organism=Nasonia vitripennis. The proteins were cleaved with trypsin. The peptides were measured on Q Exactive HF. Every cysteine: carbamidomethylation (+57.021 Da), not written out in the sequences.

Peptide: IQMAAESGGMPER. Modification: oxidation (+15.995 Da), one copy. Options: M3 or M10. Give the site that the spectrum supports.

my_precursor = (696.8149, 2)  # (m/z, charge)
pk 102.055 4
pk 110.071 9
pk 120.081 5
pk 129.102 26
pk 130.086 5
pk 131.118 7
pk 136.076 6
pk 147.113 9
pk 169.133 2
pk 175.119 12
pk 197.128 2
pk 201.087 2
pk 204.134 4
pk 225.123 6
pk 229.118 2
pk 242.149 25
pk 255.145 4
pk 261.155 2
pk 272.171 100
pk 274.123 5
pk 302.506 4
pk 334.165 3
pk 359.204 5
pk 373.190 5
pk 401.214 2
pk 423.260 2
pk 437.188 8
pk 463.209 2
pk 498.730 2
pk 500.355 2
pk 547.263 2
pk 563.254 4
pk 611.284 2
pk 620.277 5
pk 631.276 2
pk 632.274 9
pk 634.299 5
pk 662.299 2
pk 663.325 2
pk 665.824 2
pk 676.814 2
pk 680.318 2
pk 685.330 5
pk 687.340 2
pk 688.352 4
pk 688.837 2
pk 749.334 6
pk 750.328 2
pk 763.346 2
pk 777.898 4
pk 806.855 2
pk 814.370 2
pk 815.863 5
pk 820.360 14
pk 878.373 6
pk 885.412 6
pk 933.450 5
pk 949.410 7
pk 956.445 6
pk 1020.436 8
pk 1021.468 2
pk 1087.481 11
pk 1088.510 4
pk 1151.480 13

Site = M10; peptide = IQMAAESGGM(ox)PER. M10 accounts for y8 at 878.373, y9 at 949.410 and y10 at 1020.436, which M3 cannot do.

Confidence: 98%
Matched peaks:
immonium E	102.06
y1	175.12
b2-NH3	225.12
b2	242.15
internal MAA	274.12
b3	373.19
y3	401.21
y12-H2O++	631.28
y6	662.30
y7-CH4SO	685.33
y7	749.33
y8-CH4SO	814.37
y8	878.37
y9-CH4SO	885.41
y9	949.41
y10-CH4SO	956.45
y10	1020.44
y11-CH4SO	1087.48
y11	1151.48